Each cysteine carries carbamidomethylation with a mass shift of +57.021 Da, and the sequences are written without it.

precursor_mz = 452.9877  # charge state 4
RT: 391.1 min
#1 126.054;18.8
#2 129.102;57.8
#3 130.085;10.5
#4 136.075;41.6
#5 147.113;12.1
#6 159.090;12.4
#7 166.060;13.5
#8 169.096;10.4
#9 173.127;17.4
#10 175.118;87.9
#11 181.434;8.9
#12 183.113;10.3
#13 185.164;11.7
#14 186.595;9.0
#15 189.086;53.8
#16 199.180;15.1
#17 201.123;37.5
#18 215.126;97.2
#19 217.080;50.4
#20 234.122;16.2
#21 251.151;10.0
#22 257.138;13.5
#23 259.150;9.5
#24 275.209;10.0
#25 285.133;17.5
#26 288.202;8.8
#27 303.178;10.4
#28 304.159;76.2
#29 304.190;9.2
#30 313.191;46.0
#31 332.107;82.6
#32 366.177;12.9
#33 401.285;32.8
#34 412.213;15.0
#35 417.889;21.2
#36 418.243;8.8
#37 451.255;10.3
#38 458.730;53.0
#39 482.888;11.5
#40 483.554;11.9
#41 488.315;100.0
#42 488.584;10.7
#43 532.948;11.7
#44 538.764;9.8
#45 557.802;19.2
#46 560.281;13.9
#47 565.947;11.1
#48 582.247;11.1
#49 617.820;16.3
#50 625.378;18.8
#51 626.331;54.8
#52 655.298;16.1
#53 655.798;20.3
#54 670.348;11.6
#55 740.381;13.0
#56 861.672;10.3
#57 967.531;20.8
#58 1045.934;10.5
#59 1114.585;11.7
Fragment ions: [(175.118, "y1+ +R"), (288.202, "y2+ +I"), (401.285, "y3+ +I"), (488.315, "y4+ +S"), (625.378, "y5+ +H"), (313.191, "y5++"), (967.531, "y8+ +DLN"), (1114.585, "y9+ +F"), (557.802, "y9++"), (626.331, "y10++ +H"), (417.889, "y10+++"), (740.381, "y12++ +DI"), (565.947, "y14+++ +SE"), (201.123, "b2+ +IS"), (304.190, "y5-H2O++"), (418.243, "y7-NH3++"), (617.820, "y10-NH3++"), (183.113, "b2-H2O+"), (173.127, "a2+"), (332.107, "internal-SED"), (366.177, "internal-DIH")]
Leading candidate: ISEDIHFDLNHSIIR
How sure: 99%
Formula: C80H125N23O25
Theoretical neutral mass: 1807.9217 Da
Precursor mass error: -0.0 ppm
Intensity explained: 44%
Bond coverage: 11 of 14
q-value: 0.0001
From protein: PH domain-containing protein (TRIADDRAFT_52201, B3RM18)
Neutral mass: 1807.922 Da

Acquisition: Sample organism: Trichoplax sp. H2. Sample conditions: material: whole animals. The proteins underwent trypsin digestion. The mass spectrometer used was Q Exactive, with HCD as the fragmentation method.